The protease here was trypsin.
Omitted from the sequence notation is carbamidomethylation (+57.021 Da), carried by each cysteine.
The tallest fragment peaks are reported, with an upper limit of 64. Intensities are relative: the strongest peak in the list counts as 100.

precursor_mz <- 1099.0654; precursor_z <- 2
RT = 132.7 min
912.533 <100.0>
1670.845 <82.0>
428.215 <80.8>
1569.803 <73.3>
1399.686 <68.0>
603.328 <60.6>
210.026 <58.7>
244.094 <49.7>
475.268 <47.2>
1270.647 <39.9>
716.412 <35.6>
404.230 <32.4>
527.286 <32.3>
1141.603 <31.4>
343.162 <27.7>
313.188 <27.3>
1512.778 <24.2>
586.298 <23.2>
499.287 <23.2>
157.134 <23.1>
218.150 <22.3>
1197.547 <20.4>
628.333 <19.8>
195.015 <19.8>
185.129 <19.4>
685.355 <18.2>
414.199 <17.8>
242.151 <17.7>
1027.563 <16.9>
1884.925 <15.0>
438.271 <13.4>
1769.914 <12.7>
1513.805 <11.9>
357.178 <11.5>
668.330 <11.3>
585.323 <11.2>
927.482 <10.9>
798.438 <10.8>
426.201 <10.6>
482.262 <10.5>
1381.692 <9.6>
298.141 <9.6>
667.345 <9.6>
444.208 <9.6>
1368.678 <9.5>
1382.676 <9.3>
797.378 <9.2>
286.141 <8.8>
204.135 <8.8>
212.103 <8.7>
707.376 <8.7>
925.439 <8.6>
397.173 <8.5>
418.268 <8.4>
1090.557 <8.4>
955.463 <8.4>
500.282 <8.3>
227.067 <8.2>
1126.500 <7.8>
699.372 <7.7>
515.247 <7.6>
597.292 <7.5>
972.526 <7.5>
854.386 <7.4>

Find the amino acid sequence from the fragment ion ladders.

Precursor neutral mass is 2196.116 Da (m/z 1099.0654, charge state 2+).

y ladder as read from the C-terminus, with water plus a proton (19.018) as the base:
y2 218.150: +199.132 = a gap (could be A + K, in either order)
y3 404.230: +186.080 = W
y4 475.268: +71.038 = A
y5 603.328: +128.060 = Q
y6 716.412: +113.084 = L/I
y8 912.533: +196.121 = a gap (could be P + V, in either order)
y9 1027.563: +115.030 = D
y10 1141.603: +114.040 = N
y11 1270.647: +129.044 = E
y12 1399.686: +129.039 = E
y13 1512.778: +113.092 = L/I
y14 1569.803: +57.025 = G
y15 1670.845: +101.042 = T
y16 1769.914: +99.069 = V
y17 1884.925: +115.011 = D
From: last y ion; to: whole peptide (MH+); difference: 312.20 = maybe R + R

We read the b series from the N-terminus, starting from a proton (1.007):
b2 185.129: +184.122 = a gap (could be A + L/I, in either order)
b3 313.188: +128.059 = Q
b4 428.215: +115.027 = D
b5 527.286: +99.071 = V
b6 628.333: +101.047 = T
b7 685.355: +57.022 = G
b8 798.438: +113.083 = L/I
b9 927.482: +129.044 = E

Partial sequence: {184.122}QDVTGLEEND{196.121}LQAW{199.132}. Leu and Ile weigh the same, so both are written L.

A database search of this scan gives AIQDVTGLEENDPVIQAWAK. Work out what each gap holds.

The gap of 184.122 is AI, calculated 184.121.
The gap of 196.121 is PV, calculated 196.121.
The gap of 199.132 is AK, calculated 199.132.
Peptide mass: 2196.106 Da (calculated).

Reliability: 99%
Fragment annotation: 218.150 y2, 404.230 y3, 475.268 y4, 603.328 y5, 716.412 y6, 912.533 y8, 1027.563 y9, 1141.603 y10, 1270.647 y11, 1399.686 y12, 1512.778 y13, 1569.803 y14, 1670.845 y15, 1769.914 y16, 1884.925 y17, 185.129 b2, 313.188 b3, 428.215 b4, 527.286 b5, 628.333 b6, 685.355 b7, 798.438 b8, 927.482 b9, 586.298 y5-NH3, 1381.692 y12-H2O, 1382.676 y12-NH3, 667.345 b7-H2O, 668.330 b7-NH3, 157.134 a2, 499.287 a5, 1090.557 precursor-NH3++, 242.151 int(IQ), 244.094 int(QD), 343.162 int(QDV), 357.178 int(IQD), 426.201 int(NDPV), 438.271 int(PVIQ), 444.208 int(QDVT)